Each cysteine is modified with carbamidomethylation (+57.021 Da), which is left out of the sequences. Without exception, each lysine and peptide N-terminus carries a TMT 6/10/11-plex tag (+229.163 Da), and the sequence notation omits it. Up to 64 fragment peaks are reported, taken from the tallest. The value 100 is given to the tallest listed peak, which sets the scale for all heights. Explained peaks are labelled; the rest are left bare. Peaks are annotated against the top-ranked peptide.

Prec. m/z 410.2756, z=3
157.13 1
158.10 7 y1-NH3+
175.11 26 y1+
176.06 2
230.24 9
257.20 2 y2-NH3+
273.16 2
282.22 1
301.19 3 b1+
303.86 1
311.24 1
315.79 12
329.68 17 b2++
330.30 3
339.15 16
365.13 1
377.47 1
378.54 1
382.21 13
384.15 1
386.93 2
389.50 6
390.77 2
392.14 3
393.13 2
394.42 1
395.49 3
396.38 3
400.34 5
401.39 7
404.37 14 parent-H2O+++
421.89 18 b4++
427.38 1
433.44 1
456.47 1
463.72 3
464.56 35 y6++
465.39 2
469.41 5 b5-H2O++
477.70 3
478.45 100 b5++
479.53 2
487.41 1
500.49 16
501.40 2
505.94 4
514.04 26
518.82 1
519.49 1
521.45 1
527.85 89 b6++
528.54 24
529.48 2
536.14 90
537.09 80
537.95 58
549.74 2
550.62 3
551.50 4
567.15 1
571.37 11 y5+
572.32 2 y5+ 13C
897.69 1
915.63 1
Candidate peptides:
1. AKPSLVR [almost certain]
PTMs: only the fixed ones
Molecular formula: C50[13C]8H103N13[15N]2O13
Calculated mass: 1227.8069 Da
Mass error: -1.6 ppm
Explained intensity: 43%
Bond coverage: 5 of 6
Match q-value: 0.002
From protein: Perilipin-1 (Plin1, Q8CGN5)
Protein's organism: Mus musculus

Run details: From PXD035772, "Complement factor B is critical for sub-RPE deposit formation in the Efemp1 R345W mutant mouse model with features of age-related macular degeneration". The sample analysed here came from Mus musculus. The protease used was trypsin. Note that the data were acquired on Orbitrap Fusion Lumos with CID fragmentation. Fragment tolerance: 0.5 m/z.